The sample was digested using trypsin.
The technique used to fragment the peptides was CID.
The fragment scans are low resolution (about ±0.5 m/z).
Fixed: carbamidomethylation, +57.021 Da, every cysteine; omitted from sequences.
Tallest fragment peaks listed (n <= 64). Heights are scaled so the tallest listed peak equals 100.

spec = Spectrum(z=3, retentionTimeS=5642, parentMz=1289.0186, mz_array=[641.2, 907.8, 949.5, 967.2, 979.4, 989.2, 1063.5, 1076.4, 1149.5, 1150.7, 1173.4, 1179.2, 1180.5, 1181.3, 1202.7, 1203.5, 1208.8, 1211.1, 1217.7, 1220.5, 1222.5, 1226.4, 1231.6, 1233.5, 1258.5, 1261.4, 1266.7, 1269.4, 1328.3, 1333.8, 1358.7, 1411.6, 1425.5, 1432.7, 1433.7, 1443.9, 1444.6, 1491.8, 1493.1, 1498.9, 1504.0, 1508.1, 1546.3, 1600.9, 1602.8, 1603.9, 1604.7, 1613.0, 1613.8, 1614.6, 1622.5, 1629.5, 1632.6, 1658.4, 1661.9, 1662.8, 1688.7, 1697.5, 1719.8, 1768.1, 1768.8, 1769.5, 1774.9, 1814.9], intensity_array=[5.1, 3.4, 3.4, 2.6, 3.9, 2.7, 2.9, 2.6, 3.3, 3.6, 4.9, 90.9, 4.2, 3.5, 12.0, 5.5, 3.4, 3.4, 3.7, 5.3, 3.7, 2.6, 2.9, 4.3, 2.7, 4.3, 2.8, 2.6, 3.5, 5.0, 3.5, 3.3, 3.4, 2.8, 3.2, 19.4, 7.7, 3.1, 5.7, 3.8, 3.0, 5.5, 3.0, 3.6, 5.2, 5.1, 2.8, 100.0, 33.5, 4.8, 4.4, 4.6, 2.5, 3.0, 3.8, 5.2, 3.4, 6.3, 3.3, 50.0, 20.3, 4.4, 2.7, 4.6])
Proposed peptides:
  TSAAPGGVPLQPQDLEFTKLPN(+0.98)GLVIASLENYAPLSR, fairly confident, 85%
Modifications: deamidation on N22; Chemical formula: C174H278N44O55; Mass error: +0.8 ppm; Intensity explained: 59%; Bond coverage: 12 of 36; Stretches of unproven order: T1-A3, P5-V8, P9-Q11, Q13-L20, P21-N22, G23-V25, S28-L29, E30-Y32, A33-R37
Ion assignments: {"1613.0": "y29^2+", "1179.2": "y33^3+", "1768.1": "y33^2+", "1443.9": "y26^2+", "1202.7": "y34^3+", "1220.5": "y11", "1602.8": "y15", "1603.9": "y15 13C", "641.2": "b8", "1814.9": "y17", "979.4": "b11", "1661.9": "b32^2+", "1358.7": "b27^2+", "949.5": "y8", "1149.5": "y10", "1266.7": "b25^2+", "1076.4": "b12"}